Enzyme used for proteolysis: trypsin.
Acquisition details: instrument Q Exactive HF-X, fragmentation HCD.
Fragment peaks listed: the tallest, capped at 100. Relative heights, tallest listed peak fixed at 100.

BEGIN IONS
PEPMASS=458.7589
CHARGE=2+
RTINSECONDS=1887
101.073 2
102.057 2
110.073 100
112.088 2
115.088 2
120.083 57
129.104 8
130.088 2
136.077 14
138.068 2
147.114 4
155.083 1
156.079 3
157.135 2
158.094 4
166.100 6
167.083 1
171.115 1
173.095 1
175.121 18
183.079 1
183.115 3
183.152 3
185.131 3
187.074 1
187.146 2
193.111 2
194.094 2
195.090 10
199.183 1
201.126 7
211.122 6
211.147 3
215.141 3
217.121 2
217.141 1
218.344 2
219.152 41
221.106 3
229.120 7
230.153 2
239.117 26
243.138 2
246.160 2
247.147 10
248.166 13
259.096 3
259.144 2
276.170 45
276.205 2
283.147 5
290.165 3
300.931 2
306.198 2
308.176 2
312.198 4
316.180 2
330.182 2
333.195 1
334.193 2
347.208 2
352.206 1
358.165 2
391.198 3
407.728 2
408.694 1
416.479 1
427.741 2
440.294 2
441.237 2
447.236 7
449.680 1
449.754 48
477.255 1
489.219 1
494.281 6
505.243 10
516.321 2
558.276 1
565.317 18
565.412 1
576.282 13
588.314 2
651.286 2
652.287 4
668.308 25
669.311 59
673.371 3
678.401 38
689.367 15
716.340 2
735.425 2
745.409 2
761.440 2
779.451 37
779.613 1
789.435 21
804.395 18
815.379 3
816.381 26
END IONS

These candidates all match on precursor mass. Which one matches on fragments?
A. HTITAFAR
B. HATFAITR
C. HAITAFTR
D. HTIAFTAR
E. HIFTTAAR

Selected: D, HTIAFTAR. The b and y ions that match come to 6 for A, 3 for B, 4 for C, 8 for D and 3 for E.

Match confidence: 99%
Interpreted peaks:
* 110.073 = immonium H
* 120.083 = immonium F
* 449.754 = prec-H2O²⁺
* 678.401 = y6
* 779.451 = y7
* 239.117 = b2
* 565.317 = y5
* 175.121 = y1
* 494.281 = y4
* 211.122 = a2
* 158.094 = y1-NH3
* 215.141 = TI internal
* 221.106 = b2-H2O
* 185.131 = IA internal
* 187.146 = TI-CO internal
* 761.440 = y7-H2O
* 330.182 = y3-NH3
* 157.135 = IA-CO internal
* 347.208 = y3
* 112.088 = immonium R-NH3
* 246.160 = y2
* 334.193 = b3-H2O
* 155.083 = TA-H2O internal
* 352.206 = b3
* 173.095 = TA internal
* 477.255 = y4-NH3
Likely co-fragmented peptide: VFYNDTR [z=2] - b2 247.147, y2 276.170, y3 391.198, y4 505.243, y5 668.308, y6 815.379